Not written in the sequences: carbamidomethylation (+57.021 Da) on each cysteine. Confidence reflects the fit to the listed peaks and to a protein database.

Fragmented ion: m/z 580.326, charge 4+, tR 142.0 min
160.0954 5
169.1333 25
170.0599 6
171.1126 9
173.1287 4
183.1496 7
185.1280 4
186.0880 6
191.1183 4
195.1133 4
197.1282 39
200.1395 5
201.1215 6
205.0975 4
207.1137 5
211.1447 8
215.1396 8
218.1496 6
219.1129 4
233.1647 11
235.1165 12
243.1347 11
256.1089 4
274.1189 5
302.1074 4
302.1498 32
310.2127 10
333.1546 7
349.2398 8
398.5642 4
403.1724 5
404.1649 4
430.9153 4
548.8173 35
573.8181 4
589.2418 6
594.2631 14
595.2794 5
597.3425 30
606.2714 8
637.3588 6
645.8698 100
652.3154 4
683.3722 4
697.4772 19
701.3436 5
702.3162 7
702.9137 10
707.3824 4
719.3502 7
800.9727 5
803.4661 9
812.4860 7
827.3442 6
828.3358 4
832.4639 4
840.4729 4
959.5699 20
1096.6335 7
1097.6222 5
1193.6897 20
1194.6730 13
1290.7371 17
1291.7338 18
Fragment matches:
645.8698	y11++
197.1282	internal-PV
548.8173	y9++
597.3425	y10++
169.1333	internal-PV-CO
1193.6897	y10
959.5699	y8
697.4772	y6
1291.7338	y11 isotope
1290.7371	y11
594.2631	internal-PPHFD
233.1647	y6+++
310.2127	internal-LPV
349.2398	y6++
211.1447	internal-LP
606.2714	b5
1096.6335	y9
719.3502	b6
702.3162	b6-NH3
183.1496	internal-LP-CO
333.1546	internal-FAN
218.1496	y2
637.3588	y11-NH3++
201.1215	y2-NH3
589.2418	b5-NH3
186.0880	internal-AN
701.3436	b6-H2O
200.1395	y2-H2O
403.1724	b3-H2O
274.1189	b2
256.1089	b2-H2O
191.1183	internal-FA-CO
430.9153	y11+++
398.5642	y10+++
219.1129	internal-FA
195.1133	internal-PP
185.1280	internal-IA
Peptide call: WSFANLPVIPPHFDLRPIAK
Certainty: 0.99
PTMs: none | Formula: C113H168N28O25 | Calculated mass: 2317.2735 Da | Explained intensity: 72% | Cleavages seen: 9 of 19 | Neutral mass: 2317.275 Da | Residues the ladder does not order: W1-S2, F3-N5, P7-I9, F13-D14, L15-I18, A19-K20

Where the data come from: This one is from Cupriavidus metallidurans CH34. Sample details: medium: Tris-buffered mineral salt medium with sodium gluconate. The peptides come from proteins digested with trypsin. Instrument and fragmentation method: Orbitrap Exploris 480, HCD.